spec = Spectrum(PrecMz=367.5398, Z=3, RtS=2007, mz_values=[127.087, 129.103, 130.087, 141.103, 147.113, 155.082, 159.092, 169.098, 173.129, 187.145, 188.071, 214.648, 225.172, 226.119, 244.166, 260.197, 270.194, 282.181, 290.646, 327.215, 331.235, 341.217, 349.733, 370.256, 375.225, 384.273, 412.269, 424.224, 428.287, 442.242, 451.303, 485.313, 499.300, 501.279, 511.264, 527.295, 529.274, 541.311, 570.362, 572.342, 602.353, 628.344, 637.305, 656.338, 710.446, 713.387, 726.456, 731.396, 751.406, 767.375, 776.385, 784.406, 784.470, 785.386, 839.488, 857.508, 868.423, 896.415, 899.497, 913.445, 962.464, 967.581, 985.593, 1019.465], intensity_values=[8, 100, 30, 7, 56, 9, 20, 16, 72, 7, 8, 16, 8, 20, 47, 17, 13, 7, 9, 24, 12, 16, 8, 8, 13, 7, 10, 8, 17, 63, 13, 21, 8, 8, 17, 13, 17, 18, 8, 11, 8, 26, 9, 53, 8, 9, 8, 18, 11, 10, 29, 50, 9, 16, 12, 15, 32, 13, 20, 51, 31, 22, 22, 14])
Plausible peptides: {"RLGDSSGPALK": "very high, 99%"}
Modified residues: none
Molecular formula: C46H81N15O16
Monoisotopic mass: 1099.5986 Da
Error: -0.9 ppm
Protein: Septin-9 (SEPTIN9, Q9UHD8)
Protein positions: 18-28
Neutral mass: 1099.598 Da
Residues whose order the peaks leave open: R1-L2
Interpreted peaks: 129.103 is y1-H2O | 442.242 is b4 | 147.113 is y1 | 130.087 is y1-NH3 | 327.215 is b3 | 485.313 is y5 | 226.119 is int GPA | 511.264 is b5-H2O | 428.287 is y4 | 529.274 is b5 | 260.197 is y2 | 214.648 is y4++ | 270.194 is b2 | 331.235 is y3 | 572.342 is y6 | 501.279 is a5 | 127.087 is b2-NH3++ | 282.181 is int PAL

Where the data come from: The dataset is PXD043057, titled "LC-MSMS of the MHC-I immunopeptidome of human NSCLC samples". Sample origin: Homo sapiens. The sample: material: lung tumor tissue; clinical group: non-small cell lung carcinoma; extract: MHC class I immunoprecipitation (W6/32), eluted peptides. Measurement was carried out with no protease digestion. Instrument for these spectra: orbitrap.